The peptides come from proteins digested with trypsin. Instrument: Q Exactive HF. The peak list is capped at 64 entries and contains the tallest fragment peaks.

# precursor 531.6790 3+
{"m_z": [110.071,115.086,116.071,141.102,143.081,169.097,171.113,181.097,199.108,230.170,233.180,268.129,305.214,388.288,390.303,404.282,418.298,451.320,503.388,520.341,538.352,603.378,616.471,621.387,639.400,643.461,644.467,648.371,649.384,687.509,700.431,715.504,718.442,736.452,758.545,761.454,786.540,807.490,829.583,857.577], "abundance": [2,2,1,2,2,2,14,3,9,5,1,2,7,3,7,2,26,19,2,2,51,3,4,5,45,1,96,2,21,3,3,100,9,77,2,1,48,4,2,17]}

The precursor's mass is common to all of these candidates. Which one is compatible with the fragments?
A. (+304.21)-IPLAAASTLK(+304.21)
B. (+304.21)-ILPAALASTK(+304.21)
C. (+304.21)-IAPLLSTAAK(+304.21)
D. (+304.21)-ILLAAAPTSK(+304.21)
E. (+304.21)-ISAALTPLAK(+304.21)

Candidate D: (+304.21)-ILLAAAPTSK(+304.21). How many b and y ions match? 2 for A, 3 for B, 2 for C, 10 for D and 2 for E.

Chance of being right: 0.99
Labelled peaks:
- y1 +K(+304.21), 451.320
- y2 +S, 538.352
- y3 +T, 639.400
- y4 +P, 736.452
- y5 +A, 807.490
- b1 +(+304.21)-I, 418.298
- b3 +LL, 644.467
- b4 +A, 715.504
- b5 +A, 786.540
- b6 +A, 857.577
- y2-H2O, 520.341
- y3-H2O, 621.387
- y4-H2O, 718.442
- a1, 390.303
- a2, 503.388
- a3, 616.471
- a4, 687.509
- a5, 758.545
- a6, 829.583
- internal AA-CO, 115.086
- internal AP-CO, 141.102
- internal AA, 143.081
- internal AP, 169.097
- internal PT-CO, 171.113
- internal PT-H2O, 181.097
- internal PT, 199.108
- tag ion, 305.214